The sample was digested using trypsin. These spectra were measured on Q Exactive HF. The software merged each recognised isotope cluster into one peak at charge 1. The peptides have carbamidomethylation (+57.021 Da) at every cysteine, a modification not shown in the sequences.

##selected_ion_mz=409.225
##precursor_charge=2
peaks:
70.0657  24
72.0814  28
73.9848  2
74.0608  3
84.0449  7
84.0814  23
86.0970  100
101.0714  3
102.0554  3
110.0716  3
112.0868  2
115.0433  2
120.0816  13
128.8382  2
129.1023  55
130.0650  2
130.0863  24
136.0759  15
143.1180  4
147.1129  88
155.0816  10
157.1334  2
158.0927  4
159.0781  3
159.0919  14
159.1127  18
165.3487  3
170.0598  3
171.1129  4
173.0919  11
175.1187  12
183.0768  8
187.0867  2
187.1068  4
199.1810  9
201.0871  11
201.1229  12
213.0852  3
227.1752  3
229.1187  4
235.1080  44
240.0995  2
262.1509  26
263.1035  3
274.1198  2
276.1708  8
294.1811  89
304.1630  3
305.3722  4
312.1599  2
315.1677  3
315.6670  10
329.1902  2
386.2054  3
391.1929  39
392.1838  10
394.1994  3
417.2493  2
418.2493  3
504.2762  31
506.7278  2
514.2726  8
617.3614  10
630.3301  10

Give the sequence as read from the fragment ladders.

Converting the precursor at m/z 409.225 (2+) to neutral mass gives 816.435 Da.

y ions in order from the C-terminus, measured from water plus a proton (19.018):
y1 175.1187: +156.1009 = R
y2 262.1509: +87.0322 = S
y3 391.1929: +129.0420 = E
y4 504.2762: +113.0833 = L/I
y5 617.3614: +113.0852 = L/I
Gap between the last y ion and the whole peptide (MH+): 200.08 = a gap that may be A + E (this step gives no order)

Reading, N- to C-terminus: <200.08>LLESR (unresolved stretches are given as masses). L is written for L/I.

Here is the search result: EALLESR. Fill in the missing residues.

200.08: EA, 200.080 by calculation
Peptide mass: 816.434 Da (calculated).

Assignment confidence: high, 95%
Ion assignments:
| m/z | ion |
|---|---|
| 175.1187 | y1 |
| 262.1509 | y2 |
| 391.1929 | y3 |
| 504.2762 | y4 |
| 617.3614 | y5 |
| 201.0871 | b2 |
| 158.0927 | y1-NH3 |
| 183.0768 | b2-H2O |
| 102.0554 | a1 |
| 173.0919 | a2 |
| 84.0449 | immonium E-H2O |
| 86.0970 | immonium L/I |
| 112.0868 | immonium R-NH3 |